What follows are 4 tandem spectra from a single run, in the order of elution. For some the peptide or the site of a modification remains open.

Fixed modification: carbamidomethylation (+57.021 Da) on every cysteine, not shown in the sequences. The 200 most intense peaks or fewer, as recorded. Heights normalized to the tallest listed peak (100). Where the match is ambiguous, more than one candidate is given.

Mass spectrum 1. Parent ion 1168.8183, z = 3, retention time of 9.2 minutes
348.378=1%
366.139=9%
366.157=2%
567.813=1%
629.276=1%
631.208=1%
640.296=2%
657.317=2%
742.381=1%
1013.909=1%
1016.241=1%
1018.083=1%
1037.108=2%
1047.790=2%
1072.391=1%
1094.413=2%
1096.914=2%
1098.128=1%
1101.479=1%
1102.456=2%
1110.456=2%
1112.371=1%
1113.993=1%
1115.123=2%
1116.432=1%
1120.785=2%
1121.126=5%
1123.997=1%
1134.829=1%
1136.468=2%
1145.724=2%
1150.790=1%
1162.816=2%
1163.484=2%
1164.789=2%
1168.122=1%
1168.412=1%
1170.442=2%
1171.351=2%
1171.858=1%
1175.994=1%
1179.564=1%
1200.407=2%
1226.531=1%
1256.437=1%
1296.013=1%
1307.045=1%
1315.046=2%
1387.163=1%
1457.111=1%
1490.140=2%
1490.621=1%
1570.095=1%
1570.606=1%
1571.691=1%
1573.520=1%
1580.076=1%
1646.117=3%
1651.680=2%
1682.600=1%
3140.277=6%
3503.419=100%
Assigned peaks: no ion series assigned
Potential peptides: none found

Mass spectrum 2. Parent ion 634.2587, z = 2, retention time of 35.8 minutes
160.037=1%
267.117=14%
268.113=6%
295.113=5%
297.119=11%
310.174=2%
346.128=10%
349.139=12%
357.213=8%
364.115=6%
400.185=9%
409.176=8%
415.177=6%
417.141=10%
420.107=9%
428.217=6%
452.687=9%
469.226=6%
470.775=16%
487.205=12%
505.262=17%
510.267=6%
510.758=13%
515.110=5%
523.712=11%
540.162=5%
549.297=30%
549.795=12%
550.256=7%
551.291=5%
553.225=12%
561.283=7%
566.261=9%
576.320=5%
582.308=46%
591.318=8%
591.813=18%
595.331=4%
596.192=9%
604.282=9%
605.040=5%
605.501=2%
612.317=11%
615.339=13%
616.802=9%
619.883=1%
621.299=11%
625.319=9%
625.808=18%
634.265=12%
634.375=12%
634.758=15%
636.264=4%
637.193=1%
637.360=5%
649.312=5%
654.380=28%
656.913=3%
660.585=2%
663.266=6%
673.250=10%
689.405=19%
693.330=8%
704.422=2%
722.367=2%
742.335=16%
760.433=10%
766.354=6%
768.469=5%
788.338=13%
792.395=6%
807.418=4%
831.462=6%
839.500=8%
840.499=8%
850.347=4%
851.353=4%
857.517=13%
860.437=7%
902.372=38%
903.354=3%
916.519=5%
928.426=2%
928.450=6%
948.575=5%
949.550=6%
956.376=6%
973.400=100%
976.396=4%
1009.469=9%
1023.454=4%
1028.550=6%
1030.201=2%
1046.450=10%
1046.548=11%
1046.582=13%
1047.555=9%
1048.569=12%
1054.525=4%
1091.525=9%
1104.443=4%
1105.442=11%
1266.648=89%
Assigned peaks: 469.226 = y3+; 582.308 = y4+; 742.335 = y5+; 902.372 = y6+; 973.400 = y7+; 487.205 = y7++; 1104.443 = y8+; 295.113 = b2+; 956.376 = y7-NH3+; 267.117 = a2+
Potential peptides:
  YMACCLMYR (confidence 0.85)
Theoretical neutral mass: 1266.5018 Da | Error: +0.8 ppm | Residues the ladder does not order: M7-R9

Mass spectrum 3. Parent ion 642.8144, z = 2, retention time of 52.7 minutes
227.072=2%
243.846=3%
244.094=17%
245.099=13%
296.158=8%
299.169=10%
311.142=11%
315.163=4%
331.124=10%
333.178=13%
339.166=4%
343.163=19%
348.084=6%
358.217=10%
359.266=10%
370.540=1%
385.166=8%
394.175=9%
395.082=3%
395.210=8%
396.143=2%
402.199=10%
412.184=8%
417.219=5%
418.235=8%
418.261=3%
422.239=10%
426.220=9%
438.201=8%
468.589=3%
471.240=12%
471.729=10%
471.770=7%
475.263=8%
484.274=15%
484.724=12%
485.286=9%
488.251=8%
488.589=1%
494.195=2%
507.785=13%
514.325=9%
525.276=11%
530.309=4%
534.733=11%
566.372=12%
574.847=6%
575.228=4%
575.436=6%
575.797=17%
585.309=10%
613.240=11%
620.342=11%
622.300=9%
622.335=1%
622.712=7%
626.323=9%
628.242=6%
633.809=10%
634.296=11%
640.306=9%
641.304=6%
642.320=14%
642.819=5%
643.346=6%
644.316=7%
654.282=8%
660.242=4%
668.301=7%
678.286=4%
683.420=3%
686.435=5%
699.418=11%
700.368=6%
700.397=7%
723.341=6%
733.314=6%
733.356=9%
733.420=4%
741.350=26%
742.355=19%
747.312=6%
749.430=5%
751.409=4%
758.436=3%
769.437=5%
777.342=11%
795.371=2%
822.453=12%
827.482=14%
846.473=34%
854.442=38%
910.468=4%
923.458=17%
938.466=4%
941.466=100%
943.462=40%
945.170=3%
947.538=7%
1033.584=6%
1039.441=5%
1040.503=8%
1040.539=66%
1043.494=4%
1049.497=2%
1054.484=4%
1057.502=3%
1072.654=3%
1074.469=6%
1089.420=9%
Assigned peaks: no ion series assigned
Potential peptides: not identified

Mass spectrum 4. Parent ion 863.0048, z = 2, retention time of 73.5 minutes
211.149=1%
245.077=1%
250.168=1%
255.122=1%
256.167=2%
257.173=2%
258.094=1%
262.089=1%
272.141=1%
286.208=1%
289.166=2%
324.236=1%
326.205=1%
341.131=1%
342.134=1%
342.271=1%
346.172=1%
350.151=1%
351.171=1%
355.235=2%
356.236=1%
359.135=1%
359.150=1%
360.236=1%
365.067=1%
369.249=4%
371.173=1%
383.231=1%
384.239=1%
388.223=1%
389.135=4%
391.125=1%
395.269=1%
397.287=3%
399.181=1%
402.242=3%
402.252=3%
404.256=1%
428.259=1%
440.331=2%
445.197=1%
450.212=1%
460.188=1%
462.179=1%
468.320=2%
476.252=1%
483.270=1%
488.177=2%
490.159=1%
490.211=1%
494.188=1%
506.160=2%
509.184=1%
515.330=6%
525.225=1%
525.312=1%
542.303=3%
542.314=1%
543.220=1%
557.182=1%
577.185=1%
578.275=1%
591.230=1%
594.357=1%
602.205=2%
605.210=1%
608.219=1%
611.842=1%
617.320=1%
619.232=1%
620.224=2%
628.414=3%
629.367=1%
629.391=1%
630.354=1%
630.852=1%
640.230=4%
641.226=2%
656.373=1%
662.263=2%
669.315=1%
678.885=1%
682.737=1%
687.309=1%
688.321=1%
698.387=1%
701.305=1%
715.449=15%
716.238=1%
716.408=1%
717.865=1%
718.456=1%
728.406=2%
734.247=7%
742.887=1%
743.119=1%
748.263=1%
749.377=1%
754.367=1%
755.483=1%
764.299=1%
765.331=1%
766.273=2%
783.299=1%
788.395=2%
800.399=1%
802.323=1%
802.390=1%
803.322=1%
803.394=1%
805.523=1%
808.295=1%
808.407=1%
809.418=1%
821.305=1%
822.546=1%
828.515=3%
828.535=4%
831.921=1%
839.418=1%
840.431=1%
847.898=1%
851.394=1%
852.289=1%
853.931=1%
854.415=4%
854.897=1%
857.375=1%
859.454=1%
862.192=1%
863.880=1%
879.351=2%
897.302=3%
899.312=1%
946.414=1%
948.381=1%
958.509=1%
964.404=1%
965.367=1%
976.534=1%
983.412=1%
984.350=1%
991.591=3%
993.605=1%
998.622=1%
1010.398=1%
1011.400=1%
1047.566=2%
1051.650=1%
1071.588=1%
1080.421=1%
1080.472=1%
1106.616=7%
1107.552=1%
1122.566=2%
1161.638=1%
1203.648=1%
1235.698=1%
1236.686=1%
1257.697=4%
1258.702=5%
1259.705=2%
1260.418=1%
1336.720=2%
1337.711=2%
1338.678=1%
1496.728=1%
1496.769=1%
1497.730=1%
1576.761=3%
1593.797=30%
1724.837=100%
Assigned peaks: 542.303 = y5+; 728.406 = y7+; 976.534 = y9+; 1047.566 = y10+; 1257.697 = y12+; 678.885 = y13++; 256.167 = b3+; 369.249 = b4+; 468.320 = b5+; 958.509 = y9-H2O+; 1258.702 = y12+ isotope; 1259.705 = y12+ 2nd isotope
Potential peptides:
  AALLVPIATFSVPAAQR (confidence 0.85)
Theoretical neutral mass: 1723.9985 Da | Error: -2.0 ppm | Taxon: Chlamydomonas reinhardtii | Residues the ladder does not order: A1-L3, P6-I7, T9-F10, S11-V12, P13-R17
Looks chimeric with: MPCTEDYLSLILNR, 2+, precursor 862.92. Ions: 389.135 = b3+; 515.330 = y4+; 628.414 = y5+; 715.449 = y6+; 734.247 = b6+; 828.535 = y7+; 991.591 = y8+; 1010.398 = b8+; 1336.720 = y11+; 1593.797 = y13+

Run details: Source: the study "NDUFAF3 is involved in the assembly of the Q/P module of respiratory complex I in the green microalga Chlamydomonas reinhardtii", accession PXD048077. Sample from Chlamydomonas reinhardtii. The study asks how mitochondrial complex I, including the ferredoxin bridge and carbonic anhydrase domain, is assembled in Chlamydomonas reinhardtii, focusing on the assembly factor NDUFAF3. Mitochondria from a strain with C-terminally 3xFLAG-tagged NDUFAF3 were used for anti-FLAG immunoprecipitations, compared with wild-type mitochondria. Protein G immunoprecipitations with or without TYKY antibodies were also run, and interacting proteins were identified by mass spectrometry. Conditions of this sample: material: purified mitochondria; extract: immunoprecipitation eluate. Digest: trypsin. The instrument was Q Exactive.